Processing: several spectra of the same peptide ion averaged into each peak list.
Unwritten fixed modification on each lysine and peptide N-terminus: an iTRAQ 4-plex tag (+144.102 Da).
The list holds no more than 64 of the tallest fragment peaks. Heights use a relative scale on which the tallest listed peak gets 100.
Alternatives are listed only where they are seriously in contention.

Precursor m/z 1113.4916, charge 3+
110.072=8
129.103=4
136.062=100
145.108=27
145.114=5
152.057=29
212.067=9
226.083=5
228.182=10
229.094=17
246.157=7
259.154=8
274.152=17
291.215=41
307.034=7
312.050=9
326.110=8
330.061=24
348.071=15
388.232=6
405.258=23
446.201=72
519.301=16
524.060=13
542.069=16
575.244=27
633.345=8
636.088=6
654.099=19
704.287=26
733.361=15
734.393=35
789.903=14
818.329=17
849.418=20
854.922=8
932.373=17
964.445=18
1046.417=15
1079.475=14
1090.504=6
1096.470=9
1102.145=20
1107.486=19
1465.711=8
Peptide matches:
* EGDEENNNNNNNEEINKDDDTNNNK: 99%
Modifications: only the fixed ones
Molecular formula: C121[13C]9H204N41[15N]3O59
Monoisotopic mass: 3337.4528 Da
Residues the ladder does not order: G2-D3, N9-E14, N16-K17
Marked peaks:
446.201: b3
291.215: y1
734.393: y5
145.108: whole tag
575.244: b4
704.287: b5
405.258: y2
849.418: y6
1107.486: p-H2O 3+
964.445: y7
229.094: internal NN
818.329: b6
932.373: b7
274.152: b1
519.301: y3
733.361: y10 2+
1046.417: b8
1079.475: y8
789.903: y11 2+
633.345: y4
1465.711: y10
246.157: a1
388.232: y2-NH3

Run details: Species: Plasmodium falciparum. Ion dissociation was performed by HCD.